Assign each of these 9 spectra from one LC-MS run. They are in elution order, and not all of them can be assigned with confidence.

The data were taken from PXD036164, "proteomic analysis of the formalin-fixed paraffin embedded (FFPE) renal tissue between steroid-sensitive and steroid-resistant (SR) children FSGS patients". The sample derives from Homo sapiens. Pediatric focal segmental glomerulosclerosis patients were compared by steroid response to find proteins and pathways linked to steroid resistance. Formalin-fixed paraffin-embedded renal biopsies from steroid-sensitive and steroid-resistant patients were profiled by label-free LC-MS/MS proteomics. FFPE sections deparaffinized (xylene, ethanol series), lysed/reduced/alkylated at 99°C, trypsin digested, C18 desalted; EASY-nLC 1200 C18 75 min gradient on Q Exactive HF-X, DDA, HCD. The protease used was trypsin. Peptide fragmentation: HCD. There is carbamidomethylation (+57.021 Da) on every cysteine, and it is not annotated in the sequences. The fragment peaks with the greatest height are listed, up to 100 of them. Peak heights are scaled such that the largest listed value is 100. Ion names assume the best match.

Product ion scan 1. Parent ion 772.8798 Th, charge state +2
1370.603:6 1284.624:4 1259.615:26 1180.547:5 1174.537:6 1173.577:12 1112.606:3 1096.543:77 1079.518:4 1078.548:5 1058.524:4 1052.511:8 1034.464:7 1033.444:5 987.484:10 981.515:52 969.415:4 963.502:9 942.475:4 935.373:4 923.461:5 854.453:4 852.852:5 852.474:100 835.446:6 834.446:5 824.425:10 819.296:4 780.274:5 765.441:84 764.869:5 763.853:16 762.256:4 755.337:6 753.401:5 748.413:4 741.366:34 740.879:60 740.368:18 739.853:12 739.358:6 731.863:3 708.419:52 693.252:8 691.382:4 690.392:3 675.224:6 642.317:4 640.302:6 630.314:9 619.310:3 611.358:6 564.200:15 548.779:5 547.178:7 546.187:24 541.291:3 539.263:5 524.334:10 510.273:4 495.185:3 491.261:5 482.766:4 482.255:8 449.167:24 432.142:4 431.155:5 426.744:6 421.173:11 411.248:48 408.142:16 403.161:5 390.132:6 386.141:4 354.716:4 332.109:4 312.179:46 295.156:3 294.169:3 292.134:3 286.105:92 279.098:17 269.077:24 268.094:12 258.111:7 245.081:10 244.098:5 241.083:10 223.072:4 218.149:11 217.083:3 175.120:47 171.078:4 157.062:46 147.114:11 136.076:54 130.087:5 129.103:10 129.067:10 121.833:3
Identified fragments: none made
Peptide candidates: no reliable match
Measured neutral mass: 1543.745 Da

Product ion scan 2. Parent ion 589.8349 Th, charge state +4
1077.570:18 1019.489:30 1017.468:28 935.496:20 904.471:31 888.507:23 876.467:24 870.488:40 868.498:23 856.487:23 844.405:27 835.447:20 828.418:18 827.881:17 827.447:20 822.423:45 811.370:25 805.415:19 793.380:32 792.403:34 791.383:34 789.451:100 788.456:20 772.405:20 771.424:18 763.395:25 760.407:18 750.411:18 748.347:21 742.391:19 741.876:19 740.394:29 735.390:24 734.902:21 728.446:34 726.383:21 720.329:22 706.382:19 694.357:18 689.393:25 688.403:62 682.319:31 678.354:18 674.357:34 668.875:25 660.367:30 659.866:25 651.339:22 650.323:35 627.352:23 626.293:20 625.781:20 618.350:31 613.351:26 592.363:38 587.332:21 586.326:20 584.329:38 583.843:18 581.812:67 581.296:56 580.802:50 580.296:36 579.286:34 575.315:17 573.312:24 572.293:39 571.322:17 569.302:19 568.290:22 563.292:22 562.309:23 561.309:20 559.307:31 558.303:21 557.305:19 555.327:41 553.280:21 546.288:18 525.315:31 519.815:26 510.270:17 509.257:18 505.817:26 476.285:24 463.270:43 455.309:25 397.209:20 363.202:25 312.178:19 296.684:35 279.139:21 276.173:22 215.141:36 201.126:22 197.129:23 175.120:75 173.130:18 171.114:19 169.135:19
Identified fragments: b2-NH3 197.129; b6++ 296.684; b5 455.309; b9++ 463.270; b10++ 519.815; b11++ 555.327; b12-NH3++ 575.315; b12++ 583.843; b6 592.363; b13-H2O++ 618.350; b13++ 627.352; y13-NH3++ 651.339; y13++ 659.866; y13++ iso1 660.367; b14-H2O++ 668.875; y6 688.403; b15-NH3++ 726.383; b15++ 734.902; y7-H2O 771.424; y7-NH3 772.405; y7 789.451; b8 868.498; y8-H2O 870.488; y8 888.507
Peptide candidates:
#1 K(me)AGIAHLYGIAGSTNVTGDQVK(me)K (prob. 0.25)
#2 K(me)AGIAHLYGIAGSTNVTGD(me)QVKK (prob. 0.05)
#3 none of these (prob. 0.70)
Measured neutral mass: 2355.310 Da

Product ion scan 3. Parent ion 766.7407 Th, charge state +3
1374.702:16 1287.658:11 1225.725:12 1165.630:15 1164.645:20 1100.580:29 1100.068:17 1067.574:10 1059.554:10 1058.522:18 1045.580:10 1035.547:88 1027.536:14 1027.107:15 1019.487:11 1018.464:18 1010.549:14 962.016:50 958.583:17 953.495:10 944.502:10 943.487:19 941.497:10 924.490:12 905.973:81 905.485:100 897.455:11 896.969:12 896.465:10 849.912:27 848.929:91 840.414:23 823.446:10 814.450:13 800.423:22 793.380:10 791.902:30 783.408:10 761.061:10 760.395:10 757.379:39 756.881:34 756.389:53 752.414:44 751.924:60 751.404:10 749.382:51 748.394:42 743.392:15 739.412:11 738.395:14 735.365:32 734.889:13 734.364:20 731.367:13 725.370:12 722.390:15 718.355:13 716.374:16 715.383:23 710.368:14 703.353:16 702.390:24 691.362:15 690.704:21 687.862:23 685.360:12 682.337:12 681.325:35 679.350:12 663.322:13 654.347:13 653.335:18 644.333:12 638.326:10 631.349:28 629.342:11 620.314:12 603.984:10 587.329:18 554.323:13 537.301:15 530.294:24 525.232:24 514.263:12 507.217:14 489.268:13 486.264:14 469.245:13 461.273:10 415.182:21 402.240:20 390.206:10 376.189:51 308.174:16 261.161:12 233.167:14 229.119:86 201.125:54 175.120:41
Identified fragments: y1 175.120; a2 201.125; b2 229.119; b3 376.189; internal-EFL 390.206; y3 402.240; b4 489.268; y5 587.329; y11++ 644.333; y12-NH3++ 679.350; y12++ 687.862; y6 715.383; b13-NH3++ 734.364; y13++ 756.389; prec-NH3+++ 761.061; b14-H2O++ 783.408; y14++ 791.902; y7 814.450; y15-NH3++ 840.414; y15++ 848.929; y16-H2O++ 896.465; y16-H2O++ iso1 896.969; b8 924.490; y8 943.487; y17-NH3++ 953.495; y17++ 962.016; y18++ 1035.547; y9 1058.522; y19++ 1100.068; y11 1287.658; y12 1374.702
Peptide candidates:
#1 VEFLLNAHSSK(me)DEVQNAVQR (prob. 0.85)
#2 none of these (prob. 0.15)
Molecular formula: C99H160N30O33
Measured neutral mass: 2297.200 Da
Residues the ladder does not order: S10-K11, N16-A17, V18-Q19

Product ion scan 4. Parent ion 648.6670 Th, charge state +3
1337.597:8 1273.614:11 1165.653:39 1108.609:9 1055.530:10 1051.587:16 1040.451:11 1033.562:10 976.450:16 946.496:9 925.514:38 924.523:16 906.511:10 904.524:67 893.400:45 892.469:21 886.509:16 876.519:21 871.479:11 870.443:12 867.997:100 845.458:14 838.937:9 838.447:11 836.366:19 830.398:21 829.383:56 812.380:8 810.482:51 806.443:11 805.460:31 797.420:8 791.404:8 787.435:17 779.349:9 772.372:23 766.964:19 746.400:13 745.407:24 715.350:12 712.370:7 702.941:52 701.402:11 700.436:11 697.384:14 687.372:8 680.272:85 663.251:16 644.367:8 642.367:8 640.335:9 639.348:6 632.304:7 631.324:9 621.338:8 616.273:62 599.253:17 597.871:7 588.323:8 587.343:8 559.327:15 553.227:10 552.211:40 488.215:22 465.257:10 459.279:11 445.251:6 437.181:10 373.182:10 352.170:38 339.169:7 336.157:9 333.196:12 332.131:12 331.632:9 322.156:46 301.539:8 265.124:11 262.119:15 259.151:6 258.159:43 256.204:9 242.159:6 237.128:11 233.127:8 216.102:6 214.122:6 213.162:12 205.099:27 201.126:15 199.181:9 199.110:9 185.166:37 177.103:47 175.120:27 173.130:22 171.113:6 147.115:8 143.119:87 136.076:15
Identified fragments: y1 175.120; a2 177.103; b2 205.099; internal-GGV 214.122; y2-CH4SO 258.159; internal-FGG 262.119; y2 322.156; y5-H2O++ 331.632; b3 352.170; y3-CH4SO 373.182; y3 437.181; b4 465.257; y4-CH4SO 488.215; y4 552.211; y5-CH4SO 616.273; y5-NH3 663.251; y5 680.272; b14-H2O++ 745.407; y6 779.349; b7-H2O 787.435; b7 805.460; y8-CH4SO 829.383; y7 836.366; y15-CH4SO++ 838.447; y15++ 870.443; b8-H2O 886.509; b8 904.524; y9-CH4SO 976.450; y9 1040.451; b9 1051.587; b10 1108.609; b11 1165.653; y12 1337.597
Peptide candidates:
#1 GFFIK(me)PTVFGGVQDDM(ox)R (prob. 0.85)
#2 none of these (prob. 0.15)
Molecular formula: C89H134N22O25S
Measured neutral mass: 1942.979 Da
Residues the ladder does not order: G1-F2, P6-T7

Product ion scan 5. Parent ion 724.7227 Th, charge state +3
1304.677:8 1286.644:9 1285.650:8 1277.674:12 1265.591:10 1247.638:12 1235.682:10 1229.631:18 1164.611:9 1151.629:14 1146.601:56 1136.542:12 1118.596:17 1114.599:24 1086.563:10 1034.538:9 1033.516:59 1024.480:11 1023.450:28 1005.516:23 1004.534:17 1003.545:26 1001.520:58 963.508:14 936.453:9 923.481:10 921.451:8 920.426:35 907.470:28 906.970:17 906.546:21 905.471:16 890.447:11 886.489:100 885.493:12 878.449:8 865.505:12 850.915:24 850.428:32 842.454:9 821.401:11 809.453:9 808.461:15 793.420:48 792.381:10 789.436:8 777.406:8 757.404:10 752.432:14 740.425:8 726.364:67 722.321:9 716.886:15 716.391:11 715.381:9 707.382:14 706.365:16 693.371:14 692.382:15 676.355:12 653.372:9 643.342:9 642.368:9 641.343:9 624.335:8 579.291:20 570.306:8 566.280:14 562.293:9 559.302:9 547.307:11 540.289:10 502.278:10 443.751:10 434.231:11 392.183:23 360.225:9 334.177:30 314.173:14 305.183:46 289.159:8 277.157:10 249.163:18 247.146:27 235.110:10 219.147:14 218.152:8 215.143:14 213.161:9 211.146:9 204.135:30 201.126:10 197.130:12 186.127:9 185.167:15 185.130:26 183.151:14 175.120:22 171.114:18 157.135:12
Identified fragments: y1 175.120; a2 219.147; b2 247.146; b3 360.225; y11++ 643.342; y7 808.461; y15++ 850.428; y8-H2O 905.471; y16++ 906.970; y16++ iso1 907.470; y8 923.481; y17++ 963.508; b10 1086.563; y11 1285.650; y11 iso1 1286.644
Peptide candidates:
#1 VFLLGEEVAQYDGAYK(me2)VSR (prob. 0.35)
#2 none of these (prob. 0.65)
Measured neutral mass: 2171.146 Da

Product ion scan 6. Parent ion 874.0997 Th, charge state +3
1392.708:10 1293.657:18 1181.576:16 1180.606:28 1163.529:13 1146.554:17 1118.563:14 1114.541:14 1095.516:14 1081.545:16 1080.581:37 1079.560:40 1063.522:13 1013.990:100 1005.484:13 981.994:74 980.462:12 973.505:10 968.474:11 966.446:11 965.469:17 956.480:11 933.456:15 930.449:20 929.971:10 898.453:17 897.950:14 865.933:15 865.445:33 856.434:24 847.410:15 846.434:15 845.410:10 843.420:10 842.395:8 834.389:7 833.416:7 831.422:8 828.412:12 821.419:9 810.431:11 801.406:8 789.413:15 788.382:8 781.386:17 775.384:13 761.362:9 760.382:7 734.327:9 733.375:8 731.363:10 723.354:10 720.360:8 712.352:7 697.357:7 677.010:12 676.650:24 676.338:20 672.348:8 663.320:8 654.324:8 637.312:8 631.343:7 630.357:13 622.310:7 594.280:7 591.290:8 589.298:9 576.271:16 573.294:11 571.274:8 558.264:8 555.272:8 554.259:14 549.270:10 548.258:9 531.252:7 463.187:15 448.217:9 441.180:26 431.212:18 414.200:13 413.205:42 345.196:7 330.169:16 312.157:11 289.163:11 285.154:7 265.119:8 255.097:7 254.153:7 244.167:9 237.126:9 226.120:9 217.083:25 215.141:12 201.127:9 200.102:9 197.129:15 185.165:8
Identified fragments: b2 217.083; internal-PAG 226.120; b3-H2O 312.157; b3 330.169; b4-H2O 413.205; b4 431.212; b5-H2O 576.271; b5 594.280; y6 723.354; y7 865.445; y16-CH4SO++ 897.950; y16-CH4SO++ iso1 898.453; y16++ 929.971; y17-H2O++ 956.480; y17++ 965.469; b9 966.446; y8 980.462; y18-CH4SO++ 981.994; y18-NH3++ 1005.484; y18++ 1013.990; y19-CH4SO++ 1063.522; y19++ 1095.516; y10 1180.606; y11 1293.657
Peptide candidates:
#1 TDITYPAGFM(ox)DVISIDK(me)TGENFR (prob. 0.60)
#2 TDITYPAGFM(ox)DVISIDKTGE(me)NFR (prob. 0.20)
#3 none of these (prob. 0.20)
Measured neutral mass: 2619.277 Da

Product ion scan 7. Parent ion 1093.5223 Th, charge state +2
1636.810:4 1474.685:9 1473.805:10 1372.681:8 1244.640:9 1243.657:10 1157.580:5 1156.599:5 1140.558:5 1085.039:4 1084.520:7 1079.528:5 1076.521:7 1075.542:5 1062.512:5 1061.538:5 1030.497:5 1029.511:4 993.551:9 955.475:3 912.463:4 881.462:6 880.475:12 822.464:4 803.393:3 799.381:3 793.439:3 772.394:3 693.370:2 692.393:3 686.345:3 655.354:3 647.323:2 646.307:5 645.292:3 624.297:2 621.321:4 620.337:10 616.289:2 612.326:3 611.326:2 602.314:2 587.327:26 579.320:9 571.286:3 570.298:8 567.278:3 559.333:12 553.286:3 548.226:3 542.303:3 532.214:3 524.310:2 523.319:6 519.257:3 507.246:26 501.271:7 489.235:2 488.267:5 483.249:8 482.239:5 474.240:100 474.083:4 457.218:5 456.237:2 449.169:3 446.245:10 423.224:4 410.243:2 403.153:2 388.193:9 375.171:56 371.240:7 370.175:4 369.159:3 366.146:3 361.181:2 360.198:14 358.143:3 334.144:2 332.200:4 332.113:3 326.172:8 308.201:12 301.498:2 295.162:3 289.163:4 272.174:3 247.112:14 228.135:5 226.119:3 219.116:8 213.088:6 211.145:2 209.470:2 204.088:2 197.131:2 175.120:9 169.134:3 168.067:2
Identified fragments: none made
Peptide candidates: unknown
Measured neutral mass: 2185.030 Da

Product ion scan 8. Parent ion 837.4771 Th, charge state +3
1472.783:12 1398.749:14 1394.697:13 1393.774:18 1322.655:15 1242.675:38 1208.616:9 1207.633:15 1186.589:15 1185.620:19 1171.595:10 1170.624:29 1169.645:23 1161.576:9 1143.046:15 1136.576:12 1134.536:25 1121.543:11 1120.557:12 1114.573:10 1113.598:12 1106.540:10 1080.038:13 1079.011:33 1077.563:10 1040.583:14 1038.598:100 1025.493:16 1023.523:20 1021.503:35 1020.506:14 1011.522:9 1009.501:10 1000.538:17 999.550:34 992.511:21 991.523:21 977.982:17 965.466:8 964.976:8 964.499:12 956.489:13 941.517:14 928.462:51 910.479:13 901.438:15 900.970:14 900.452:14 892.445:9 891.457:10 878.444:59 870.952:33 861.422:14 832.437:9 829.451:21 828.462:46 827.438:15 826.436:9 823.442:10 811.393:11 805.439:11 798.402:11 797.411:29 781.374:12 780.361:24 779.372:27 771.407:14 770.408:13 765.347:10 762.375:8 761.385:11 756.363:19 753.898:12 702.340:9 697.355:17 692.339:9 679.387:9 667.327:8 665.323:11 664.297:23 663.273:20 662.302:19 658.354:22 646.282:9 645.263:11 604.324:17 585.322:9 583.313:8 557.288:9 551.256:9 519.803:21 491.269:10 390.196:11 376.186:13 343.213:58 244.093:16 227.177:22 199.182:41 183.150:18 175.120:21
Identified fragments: none made
Peptide candidates: not identified
Measured neutral mass: 2509.409 Da

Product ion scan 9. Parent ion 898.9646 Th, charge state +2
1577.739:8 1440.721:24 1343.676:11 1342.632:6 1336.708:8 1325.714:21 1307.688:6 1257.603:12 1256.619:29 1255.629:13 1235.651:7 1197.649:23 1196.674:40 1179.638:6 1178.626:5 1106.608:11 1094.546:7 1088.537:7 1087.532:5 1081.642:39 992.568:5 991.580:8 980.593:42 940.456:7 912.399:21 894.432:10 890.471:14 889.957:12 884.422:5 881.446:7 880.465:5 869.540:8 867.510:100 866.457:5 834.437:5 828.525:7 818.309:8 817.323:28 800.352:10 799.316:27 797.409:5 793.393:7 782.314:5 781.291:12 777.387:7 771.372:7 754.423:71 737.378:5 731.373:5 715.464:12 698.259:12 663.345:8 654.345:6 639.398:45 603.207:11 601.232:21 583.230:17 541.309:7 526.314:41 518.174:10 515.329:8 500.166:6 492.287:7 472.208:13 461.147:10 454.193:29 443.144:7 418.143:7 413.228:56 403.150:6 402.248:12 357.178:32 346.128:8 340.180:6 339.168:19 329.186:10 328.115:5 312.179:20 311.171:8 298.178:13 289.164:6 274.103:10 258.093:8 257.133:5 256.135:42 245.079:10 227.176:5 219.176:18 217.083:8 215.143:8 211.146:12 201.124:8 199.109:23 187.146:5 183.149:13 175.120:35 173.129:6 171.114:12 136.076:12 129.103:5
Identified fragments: a2 171.114; y1 175.120; b2 199.109; internal-TD 217.083; internal-II 227.176; internal-DE 245.079; internal-GTD 274.103; y2 312.179; internal-TDE-H2O 328.115; a4 329.186; b4-H2O 339.168; internal-TDE 346.128; b4 357.178; internal-GTDE 403.150; y3 413.228; b5-H2O 454.193; b5 472.208; y4 526.314; y5 639.398; y6 754.423; b8-H2O 799.316; b8 817.323; y7 867.510; prec-H2O++ 889.957; b9-H2O 912.399; y8 980.593; y9 1081.642; y10-NH3 1179.638; y10 1196.674; y11 1325.714
Peptide candidates:
#1 (fo)-GLGTDEDTIIDIITHR (prob. 0.85)
#2 none of these (prob. 0.15)
Molecular formula: C76H125N21O29
Measured neutral mass: 1795.915 Da
Residues the ladder does not order: G1-L2, G3-T4